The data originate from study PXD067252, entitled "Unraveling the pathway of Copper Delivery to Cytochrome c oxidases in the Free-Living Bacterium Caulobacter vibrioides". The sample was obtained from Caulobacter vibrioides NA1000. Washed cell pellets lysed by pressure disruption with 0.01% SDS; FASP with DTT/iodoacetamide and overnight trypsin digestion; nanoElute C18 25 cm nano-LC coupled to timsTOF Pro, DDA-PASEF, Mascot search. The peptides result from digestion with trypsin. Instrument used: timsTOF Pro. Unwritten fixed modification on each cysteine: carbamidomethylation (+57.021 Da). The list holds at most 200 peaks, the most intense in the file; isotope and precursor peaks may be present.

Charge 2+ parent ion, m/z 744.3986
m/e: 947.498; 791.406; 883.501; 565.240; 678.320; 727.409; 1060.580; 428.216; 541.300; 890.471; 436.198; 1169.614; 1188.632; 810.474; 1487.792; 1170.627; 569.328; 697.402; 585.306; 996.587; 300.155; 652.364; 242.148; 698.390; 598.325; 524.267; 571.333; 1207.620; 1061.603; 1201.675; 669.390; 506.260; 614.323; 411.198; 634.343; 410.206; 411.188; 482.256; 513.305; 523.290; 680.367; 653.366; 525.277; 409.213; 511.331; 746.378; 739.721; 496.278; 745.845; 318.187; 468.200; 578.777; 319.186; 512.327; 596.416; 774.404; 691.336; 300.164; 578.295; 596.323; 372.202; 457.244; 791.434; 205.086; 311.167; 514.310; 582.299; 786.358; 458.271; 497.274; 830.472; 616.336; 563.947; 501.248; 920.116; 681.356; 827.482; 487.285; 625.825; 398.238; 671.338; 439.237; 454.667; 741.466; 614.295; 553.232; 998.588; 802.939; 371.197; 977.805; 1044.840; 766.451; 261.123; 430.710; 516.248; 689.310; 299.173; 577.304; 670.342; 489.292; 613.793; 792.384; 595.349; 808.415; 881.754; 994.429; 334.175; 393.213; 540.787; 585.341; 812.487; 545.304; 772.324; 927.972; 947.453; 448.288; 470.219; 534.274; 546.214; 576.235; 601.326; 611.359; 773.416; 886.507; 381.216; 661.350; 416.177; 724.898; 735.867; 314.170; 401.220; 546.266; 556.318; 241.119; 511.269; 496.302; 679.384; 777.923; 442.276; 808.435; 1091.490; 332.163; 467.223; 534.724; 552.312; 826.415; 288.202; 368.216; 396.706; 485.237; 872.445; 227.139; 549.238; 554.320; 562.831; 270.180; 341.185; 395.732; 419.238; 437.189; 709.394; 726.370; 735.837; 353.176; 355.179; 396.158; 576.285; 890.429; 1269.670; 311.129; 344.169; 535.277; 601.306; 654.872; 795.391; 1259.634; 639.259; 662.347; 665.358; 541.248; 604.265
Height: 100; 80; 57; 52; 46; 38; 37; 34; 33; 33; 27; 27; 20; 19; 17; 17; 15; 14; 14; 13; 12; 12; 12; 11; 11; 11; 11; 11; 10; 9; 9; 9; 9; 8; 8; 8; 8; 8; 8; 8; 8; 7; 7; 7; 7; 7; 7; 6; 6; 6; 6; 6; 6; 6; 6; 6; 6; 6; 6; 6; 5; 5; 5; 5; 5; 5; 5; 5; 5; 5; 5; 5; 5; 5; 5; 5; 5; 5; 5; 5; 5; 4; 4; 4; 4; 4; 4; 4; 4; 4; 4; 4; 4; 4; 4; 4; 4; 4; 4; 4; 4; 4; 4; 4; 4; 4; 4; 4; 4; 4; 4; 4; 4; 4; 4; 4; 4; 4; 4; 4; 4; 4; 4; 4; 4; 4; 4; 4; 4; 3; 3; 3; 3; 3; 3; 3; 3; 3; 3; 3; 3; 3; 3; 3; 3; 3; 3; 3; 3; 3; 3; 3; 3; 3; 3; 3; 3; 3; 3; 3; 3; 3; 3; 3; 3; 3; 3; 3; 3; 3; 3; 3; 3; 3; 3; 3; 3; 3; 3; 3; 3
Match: GELQLGVLIENM[Oxidation]R
Certainty: 99%
Chemical formula: C63H110N18O21S; Explained intensity: 49%; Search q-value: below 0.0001; From protein: Large ribosomal subunit assembly factor BipA (bipA, A0A0H3C6J8); Position in protein: 368-380; Measured neutral mass: 1486.783 Da; Residues the ladder does not order: G1-L3, N11-R13
Peak labels:
m/z 436.198: y3+
m/z 565.240: y4+
m/z 678.320: y5+
m/z 791.406: y6+
m/z 890.471: y7+
m/z 947.498: y8+
m/z 1060.580: y9+
m/z 1188.632: y10+
m/z 300.155: b3+
m/z 428.216: b4+
m/z 541.300: b5+
m/z 598.325: b6+
m/z 810.474: b8+
m/z 372.202: y3-CH4SO+
m/z 614.323: y5-CH4SO+
m/z 727.409: y6-CH4SO+
m/z 883.501: y8-CH4SO+
m/z 996.587: y9-CH4SO+
m/z 410.206: b4-H2O+
m/z 411.188: b4-NH3+
m/z 523.290: b5-H2O+
m/z 524.267: b5-NH3+
m/z 679.384: b7-H2O+
m/z 680.367: b7-NH3+
m/z 513.305: a5+
m/z 1487.792: prec+
m/z 242.148: internal LQ
m/z 270.180: internal LGV
m/z 299.173: internal QLG
m/z 398.238: internal QLGV
m/z 514.310: a5+ 13C